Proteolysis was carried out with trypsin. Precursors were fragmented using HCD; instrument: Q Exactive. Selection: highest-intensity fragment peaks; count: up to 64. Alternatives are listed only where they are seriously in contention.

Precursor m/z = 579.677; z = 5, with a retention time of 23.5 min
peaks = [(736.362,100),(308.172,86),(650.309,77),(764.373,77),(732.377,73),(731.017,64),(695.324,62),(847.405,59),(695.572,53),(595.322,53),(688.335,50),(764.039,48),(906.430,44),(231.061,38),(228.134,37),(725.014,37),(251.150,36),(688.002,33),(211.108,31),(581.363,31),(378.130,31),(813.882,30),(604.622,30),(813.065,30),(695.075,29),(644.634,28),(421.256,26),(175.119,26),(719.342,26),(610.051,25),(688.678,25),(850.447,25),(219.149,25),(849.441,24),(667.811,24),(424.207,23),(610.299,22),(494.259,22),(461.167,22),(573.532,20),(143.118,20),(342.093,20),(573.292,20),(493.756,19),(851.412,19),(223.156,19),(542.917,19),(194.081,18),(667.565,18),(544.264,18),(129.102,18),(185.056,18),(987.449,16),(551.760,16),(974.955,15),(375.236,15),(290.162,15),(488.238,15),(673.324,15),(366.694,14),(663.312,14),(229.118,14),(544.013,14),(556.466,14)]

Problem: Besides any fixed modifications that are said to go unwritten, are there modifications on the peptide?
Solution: Nope.

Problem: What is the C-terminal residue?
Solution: That is arginine (R).

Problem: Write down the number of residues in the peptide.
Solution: A total of 24 residues.

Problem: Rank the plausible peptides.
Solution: {"VQDDFVEIHGKHNERQDDHGYISR": 0.99}

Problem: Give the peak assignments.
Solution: 308.172 -> int IHG | 650.309 -> y16 3+ | 764.373 -> y19 3+ M+1 | 732.377 -> y6 | 731.017 -> y18 3+ | 847.405 -> y7 | 595.322 -> y5 | 688.335 -> y17 3+ M+1 | 764.039 -> y19 3+ | 906.430 -> y15 2+ | 228.134 -> b2 | 688.002 -> y17 3+ | 211.108 -> b2-NH3 | 378.130 -> int DDF | 604.622 -> y15 3+ | 813.065 -> y20 3+ | 175.119 -> y1 | 424.207 -> y7 2+ | 851.412 -> y21 3+ | 542.917 -> y13 3+ | 974.955 -> y16 2+ | 375.236 -> y3 | 366.694 -> y6 2+

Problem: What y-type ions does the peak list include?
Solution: y1, y3, y5, y6, y7, y13, y15, y16, y17, y18, y19, y20 and y21.

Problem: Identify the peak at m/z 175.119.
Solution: You are looking at y1 at m/z 175.119, which corresponds to the last residue (R), charge 1+.